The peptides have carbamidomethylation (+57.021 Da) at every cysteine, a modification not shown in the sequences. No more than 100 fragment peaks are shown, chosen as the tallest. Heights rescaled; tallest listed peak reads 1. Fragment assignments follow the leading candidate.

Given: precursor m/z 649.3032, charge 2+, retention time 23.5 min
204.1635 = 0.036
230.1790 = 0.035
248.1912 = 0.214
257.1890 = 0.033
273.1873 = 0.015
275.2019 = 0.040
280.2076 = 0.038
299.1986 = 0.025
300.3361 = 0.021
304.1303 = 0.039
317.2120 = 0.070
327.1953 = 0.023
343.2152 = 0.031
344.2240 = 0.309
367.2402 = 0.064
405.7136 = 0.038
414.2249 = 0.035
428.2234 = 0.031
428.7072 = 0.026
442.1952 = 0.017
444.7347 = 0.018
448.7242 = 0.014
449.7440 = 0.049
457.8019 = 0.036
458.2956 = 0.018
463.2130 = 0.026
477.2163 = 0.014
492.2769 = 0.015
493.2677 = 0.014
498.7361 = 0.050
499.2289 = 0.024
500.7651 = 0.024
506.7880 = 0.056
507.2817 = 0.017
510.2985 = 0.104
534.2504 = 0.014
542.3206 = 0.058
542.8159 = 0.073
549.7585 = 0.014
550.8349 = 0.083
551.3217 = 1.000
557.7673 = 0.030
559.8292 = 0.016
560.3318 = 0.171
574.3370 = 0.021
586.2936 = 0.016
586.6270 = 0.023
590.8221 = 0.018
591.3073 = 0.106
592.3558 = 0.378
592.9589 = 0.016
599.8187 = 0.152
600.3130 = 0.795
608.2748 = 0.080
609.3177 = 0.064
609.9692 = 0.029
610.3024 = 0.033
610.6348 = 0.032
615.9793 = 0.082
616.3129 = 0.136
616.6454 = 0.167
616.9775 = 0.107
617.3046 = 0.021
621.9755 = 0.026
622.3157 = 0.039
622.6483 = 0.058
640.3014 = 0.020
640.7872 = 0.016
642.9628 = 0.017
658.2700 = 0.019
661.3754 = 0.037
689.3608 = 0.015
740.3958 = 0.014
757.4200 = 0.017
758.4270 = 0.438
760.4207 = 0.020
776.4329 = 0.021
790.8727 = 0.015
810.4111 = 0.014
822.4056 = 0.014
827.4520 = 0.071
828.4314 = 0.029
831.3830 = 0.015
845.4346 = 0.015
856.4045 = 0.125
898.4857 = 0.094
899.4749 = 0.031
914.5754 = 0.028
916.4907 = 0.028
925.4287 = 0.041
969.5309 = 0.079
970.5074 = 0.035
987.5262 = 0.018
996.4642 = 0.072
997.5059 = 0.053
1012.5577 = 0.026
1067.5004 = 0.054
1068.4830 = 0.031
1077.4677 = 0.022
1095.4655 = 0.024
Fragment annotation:
ion	m/z
y2	280.2076
y3	367.2402
y5	592.3558
y7	856.4045
y7++	428.7072
b2	204.1635
b3	275.2019
b4	442.1952
y5-H2O	574.3370
y6-H3PO4	661.3754
y7-H3PO4	758.4270
y8-H3PO4	925.4287
y8-H3PO4++	463.2130
y9-H3PO4	996.4642
y9-H3PO4++	498.7361
y10-H3PO4	1067.5004
y10-H3PO4++	534.2504
b3-H2O	257.1890
b4-H3PO4	344.2240
b6-H3PO4	608.2748
parent-H3PO4++	600.3130
parent-H2O++	640.3014
parent-NH3++	640.7872
Proposed peptide: K(+4)AAS(ph)PS(ph)PQSVR(+6) - confident, 99%
Modifications: a SILAC label on K1, phosphorylation on S4, phosphorylation on S6 and a heavy SILAC label on R11
Error: +3.4 ppm
Explained intensity: 39%
Protein: Serine/arginine repetitive matrix protein 1 (SRRM1, Q8IYB3)
Measured neutral mass: 1296.592 Da

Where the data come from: Sample origin: Homo sapiens. Sample conditions: strain: Jurkat (CD22BBz CAR clone) co-incubated with NALM6; material: cells; time: 15 min co-incubation; extract: phosphopeptides (TiO2 and Fe-NTA enrichment); fraction: high pH fraction 11. Protein cleavage by trypsin. MS instrument: Q Exactive HF-X | fragmentation: HCD.